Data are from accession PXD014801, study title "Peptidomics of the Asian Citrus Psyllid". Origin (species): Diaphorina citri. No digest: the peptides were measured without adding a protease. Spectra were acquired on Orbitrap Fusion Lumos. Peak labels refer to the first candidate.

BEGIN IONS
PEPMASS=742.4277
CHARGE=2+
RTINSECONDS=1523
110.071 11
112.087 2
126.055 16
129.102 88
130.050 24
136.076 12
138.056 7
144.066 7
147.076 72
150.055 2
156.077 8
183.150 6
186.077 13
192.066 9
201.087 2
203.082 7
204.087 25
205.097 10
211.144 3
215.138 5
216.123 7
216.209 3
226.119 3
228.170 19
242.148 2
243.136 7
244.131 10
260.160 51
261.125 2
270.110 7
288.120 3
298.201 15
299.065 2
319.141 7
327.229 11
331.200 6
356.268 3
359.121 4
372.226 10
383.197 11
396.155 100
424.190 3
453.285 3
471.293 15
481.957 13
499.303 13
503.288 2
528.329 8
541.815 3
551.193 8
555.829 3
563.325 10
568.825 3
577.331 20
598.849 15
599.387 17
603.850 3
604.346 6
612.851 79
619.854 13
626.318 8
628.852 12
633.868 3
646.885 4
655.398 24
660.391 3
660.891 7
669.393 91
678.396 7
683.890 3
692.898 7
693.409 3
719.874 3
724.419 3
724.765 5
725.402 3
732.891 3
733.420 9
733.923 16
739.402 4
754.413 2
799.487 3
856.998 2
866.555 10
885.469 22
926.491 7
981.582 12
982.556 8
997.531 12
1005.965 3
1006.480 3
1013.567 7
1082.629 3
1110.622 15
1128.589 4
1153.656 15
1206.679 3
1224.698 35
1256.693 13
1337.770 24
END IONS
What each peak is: 147.076 y1+ +Q, 260.160 y2+ +L, 331.200 y3+ +A, 503.288 y5+ +TA, 885.469 y9+, 1013.567 y10+ +K, 1128.589 y11+ +D, 1256.693 y12+ +K, 628.852 y12++, 692.898 y13++ +K, 228.170 b2+ +VK, 356.268 b3+ +K, 471.293 b4+ +D, 599.387 b5+ +K, 866.555 b8+ +PGL, 981.582 b9+ +D, 1082.629 b10+ +T, 541.815 b10++, 1153.656 b11+ +A, 577.331 b11++, 1224.698 b12+ +A, 612.851 b12++, 1337.770 b13+ +L, 669.393 b13++, 130.050 y1-NH3+, 242.148 y2-H2O+, 243.136 y2-NH3+, 683.890 y13-H2O++, 211.144 b2-NH3+, 453.285 b4-H2O+, 568.825 b11-NH3++, 1206.679 b12-H2O+, 603.850 b12-H2O++, 604.346 b12-NH3++, 660.391 b13-H2O++, 660.891 b13-NH3++, 733.420 precursor-H2O++, 733.923 precursor-NH3++, 244.131 internal KD, 270.110 internal DTA-H2O, 288.120 internal DTA, 372.226 internal KKD
Top candidate: VKKDKPGLDTAALQ
How sure: 0.99
Molecular formula: C65H114N18O21 | Error: +0.2 ppm | Explained intensity: 52% | Protein match: Succinate dehydrogenase [ubiquinone] iron-sulfur subunit, mitochondrial (LOC103507414, A0A1S4E9C4) | Position in protein: 202-215 | Species: Diaphorina citri | Neutral mass: 1482.841 Da